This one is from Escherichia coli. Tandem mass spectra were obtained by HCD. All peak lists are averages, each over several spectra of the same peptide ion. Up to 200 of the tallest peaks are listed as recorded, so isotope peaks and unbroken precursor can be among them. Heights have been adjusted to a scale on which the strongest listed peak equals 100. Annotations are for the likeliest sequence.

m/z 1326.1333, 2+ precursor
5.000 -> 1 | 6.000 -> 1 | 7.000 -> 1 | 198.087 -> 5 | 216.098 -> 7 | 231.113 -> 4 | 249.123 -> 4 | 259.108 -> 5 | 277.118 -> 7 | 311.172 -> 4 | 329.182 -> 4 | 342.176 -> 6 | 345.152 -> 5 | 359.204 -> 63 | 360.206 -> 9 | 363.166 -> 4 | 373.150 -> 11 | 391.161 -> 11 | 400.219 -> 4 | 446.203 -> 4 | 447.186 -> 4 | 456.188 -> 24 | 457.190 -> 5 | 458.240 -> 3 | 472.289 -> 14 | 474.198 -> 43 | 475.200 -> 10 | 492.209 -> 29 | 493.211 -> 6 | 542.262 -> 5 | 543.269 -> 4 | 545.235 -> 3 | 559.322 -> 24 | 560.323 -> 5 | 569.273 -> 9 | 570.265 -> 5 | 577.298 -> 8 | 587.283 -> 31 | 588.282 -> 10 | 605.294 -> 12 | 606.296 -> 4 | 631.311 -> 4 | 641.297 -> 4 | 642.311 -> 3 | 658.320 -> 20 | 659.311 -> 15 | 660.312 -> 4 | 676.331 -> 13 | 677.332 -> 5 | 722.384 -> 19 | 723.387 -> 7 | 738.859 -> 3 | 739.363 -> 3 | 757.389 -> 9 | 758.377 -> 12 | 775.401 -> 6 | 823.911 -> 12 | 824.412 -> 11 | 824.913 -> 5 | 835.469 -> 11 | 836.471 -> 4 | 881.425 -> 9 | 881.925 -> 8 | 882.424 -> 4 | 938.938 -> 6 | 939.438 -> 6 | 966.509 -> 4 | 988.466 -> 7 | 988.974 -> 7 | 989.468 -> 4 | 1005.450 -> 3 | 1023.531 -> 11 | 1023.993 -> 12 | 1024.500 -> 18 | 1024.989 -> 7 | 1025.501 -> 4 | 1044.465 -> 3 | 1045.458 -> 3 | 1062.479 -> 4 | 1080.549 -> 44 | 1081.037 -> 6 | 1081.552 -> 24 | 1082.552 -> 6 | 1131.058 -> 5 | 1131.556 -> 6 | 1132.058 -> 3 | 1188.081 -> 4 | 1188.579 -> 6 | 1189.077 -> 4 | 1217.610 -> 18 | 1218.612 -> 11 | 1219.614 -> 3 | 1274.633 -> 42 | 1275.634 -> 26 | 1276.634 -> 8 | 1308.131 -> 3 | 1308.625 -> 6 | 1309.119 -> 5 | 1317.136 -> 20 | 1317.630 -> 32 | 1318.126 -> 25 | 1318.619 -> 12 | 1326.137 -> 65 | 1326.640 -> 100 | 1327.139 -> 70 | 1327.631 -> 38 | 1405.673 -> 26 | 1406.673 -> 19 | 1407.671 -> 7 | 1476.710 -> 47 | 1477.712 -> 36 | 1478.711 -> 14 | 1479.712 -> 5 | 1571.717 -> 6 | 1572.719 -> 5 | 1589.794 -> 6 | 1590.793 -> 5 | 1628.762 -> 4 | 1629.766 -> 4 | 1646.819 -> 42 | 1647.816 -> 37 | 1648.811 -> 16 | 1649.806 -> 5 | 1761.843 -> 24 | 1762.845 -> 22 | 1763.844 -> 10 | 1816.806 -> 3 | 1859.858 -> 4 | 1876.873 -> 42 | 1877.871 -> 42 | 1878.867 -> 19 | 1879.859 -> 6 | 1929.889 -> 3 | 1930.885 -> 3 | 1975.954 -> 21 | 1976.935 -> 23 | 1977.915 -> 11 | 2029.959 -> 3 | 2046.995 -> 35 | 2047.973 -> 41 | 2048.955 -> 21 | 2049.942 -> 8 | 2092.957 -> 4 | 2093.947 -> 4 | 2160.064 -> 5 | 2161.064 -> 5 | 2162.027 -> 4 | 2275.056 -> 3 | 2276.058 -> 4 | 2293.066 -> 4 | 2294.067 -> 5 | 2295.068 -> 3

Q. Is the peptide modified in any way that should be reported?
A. No modification to report.

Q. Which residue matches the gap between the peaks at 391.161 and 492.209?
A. The residue mass of threonine (T) is 101.048, which matches the gap of 101.048.

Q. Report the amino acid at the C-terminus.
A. Arginine (R).

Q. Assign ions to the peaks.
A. 359.204 y3, 472.289 y4, 559.322 y5, 722.384 y6, 835.469 y7, 966.509 y8, 1023.531 y9, 1080.549 y10, 1217.610 y11, 1274.633 y12, 1405.673 y13, 1476.710 y14, 738.859 y14++, 1589.794 y15, 1646.819 y16, 823.911 y16++, 1761.843 y17, 881.425 y17++, 1876.873 y18, 938.938 y18++, 1975.954 y19, 988.466 y19++, 1023.993 y20++, 2160.064 y21, 1131.058 y22++, 1188.081 y23++, 277.118 b2, 391.161 b3, 492.209 b4, 605.294 b5, 676.331 b6, 775.401 b7, 1005.450 b9, 1062.479 b10, 1571.717 b15, 1816.806 b18, 1929.889 b19, 2092.957 b20, 2293.066 b22, 342.176 y3-NH3, 1859.858 y18-NH3, 2029.959 y20-NH3, 259.108 b2-H2O, 373.150 b3-H2O, 474.198 b4-H2O, 587.283 b5-H2O, 658.320 b6-H2O, 757.389 b7-H2O, 758.377 b7-NH3, 1044.465 b10-H2O, 2275.056 b22-H2O, 249.123 a2, 363.166 a3, 577.298 a5, 1317.136 parent-H2O++, 1326.137 parent++, 198.087 int NT-H2O, 216.098 int NT, 311.172 int NTI-H2O, 329.182 int NTI, 400.219 int NTIA, 360.206 y3 isotope, 475.200 b4-H2O isotope, 493.211 b4 isotope, 560.323 y5 isotope, 588.282 b5-H2O isotope, 606.296 b5 isotope, 677.332 b6 isotope, 723.387 y6 isotope, 739.363 y14++ isotope, 824.412 y16++ isotope, 824.913 y16++ 2nd isotope, 836.471 y7 isotope, 881.925 y17++ isotope, 882.424 y17++ 2nd isotope, 939.438 y18++ isotope, 988.974 y19++ isotope, 989.468 y19++ 2nd isotope, 1024.500 y20++ isotope, 1024.989 y20++ 2nd isotope, 1025.501 y20++ 3rd isotope, 1045.458 b10-H2O isotope, 1081.552 y10 isotope, 1082.552 y10 2nd isotope, 1131.556 y22++ isotope, 1132.058 y22++ 2nd isotope, 1188.579 y23++ isotope, 1189.077 y23++ 2nd isotope, 1218.612 y11 isotope, 1219.614 y11 2nd isotope, 1275.634 y12 isotope, 1276.634 y12 2nd isotope, 1317.630 parent-H2O++ isotope, 1318.126 parent-H2O++ 2nd isotope, 1318.619 parent-H2O++ 3rd isotope, 1326.640 parent++ isotope, 1327.139 parent++ 2nd isotope, 1327.631 parent++ 3rd isotope, 1406.673 y13 isotope, 1407.671 y13 2nd isotope, 1477.712 y14 isotope, 1478.711 y14 2nd isotope, 1479.712 y14 3rd isotope, 1572.719 b15 isotope, 1590.793 y15 isotope, 1647.816 y16 isotope, 1648.811 y16 2nd isotope, 1649.806 y16 3rd isotope, 1762.845 y17 isotope, 1763.844 y17 2nd isotope, 1877.871 y18 isotope, 1878.867 y18 2nd isotope, 1879.859 y18 3rd isotope, 1930.885 b19 isotope, 1976.935 y19 isotope, 1977.915 y19 2nd isotope, 2093.947 b20 isotope, 2161.064 y21 isotope, 2276.058 b22-H2O isotope, 2294.067 b22 isotope, 2295.068 b22 2nd isotope

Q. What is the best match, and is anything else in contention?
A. EFNTIAVDDGIAMGHGGMLYSLPSR (99%)